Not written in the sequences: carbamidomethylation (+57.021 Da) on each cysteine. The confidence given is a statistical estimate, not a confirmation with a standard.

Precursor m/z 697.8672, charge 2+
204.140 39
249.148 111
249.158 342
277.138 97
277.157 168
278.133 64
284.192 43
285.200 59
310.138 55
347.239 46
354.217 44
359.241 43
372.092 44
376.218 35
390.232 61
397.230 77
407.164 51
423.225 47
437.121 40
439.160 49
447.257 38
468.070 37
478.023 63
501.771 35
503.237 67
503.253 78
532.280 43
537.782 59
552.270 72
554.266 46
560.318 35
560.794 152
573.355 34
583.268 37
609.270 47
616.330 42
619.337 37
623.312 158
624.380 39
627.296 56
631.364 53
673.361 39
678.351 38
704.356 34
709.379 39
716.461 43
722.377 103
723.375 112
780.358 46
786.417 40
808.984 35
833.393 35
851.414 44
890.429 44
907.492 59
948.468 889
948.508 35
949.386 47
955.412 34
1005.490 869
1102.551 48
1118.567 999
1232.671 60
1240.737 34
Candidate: YILGPEVAEFEK
Match confidence: very high
PTMs: none | Chemical formula: C66H99N13O20 | Error: +5.0 ppm | Intensity explained: 62% | Organism: Brucella abortus | Precursor neutral mass: 1393.720 Da | Order not fixed by the main ion series: F10-K12
Interpreted peaks:
204.140 39 ?
249.148 111 ?
249.158 342 a2
277.138 97 ?
277.157 168 b2
278.133 64 ?
284.192 43 ?
285.200 59 ?
310.138 55 ?
347.239 46 ?
354.217 44 ?
359.241 43 ?
372.092 44 ?
376.218 35 ?
390.232 61 b3
397.230 77 ?
407.164 51 ?
423.225 47 y3
437.121 40 ?
439.160 49 ?
447.257 38 b4
468.070 37 ?
478.023 63 ?
501.771 35 ?
503.237 67 ?
503.253 78 y9(2+)
532.280 43 ?
537.782 59 ?
552.270 72 y4
554.266 46 ?
560.318 35 ?
560.794 152 ?
573.355 34 ?
583.268 37 ?
609.270 47 ?
616.330 42 y11(2+)
619.337 37 ?
623.312 158 y5
624.380 39 ?
627.296 56 ?
631.364 53 ?
673.361 39 b6
678.351 38 ?
704.356 34 y6-H2O
709.379 39 ?
716.461 43 ?
722.377 103 y6
723.375 112 ?
780.358 46 ?
786.417 40 ?
808.984 35 ?
833.393 35 y7-H2O
851.414 44 y7
890.429 44 ?
907.492 59 ?
948.468 889 y8
948.508 35 ?
949.386 47 ?
955.412 34 ?
1005.490 869 y9
1102.551 48 ?
1118.567 999 y10
1232.671 60 ?
1240.737 34 ?

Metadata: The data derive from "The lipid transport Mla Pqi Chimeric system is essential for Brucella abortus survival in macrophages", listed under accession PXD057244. Sample organism: Brucella abortus. Sample conditions: material: cell lysate; extract: Strep-tag affinity pull-down of MpcA (MagStrep XT beads). Proteins were proteolysed with trypsin. For these measurements the instrument was timsTOF Pro.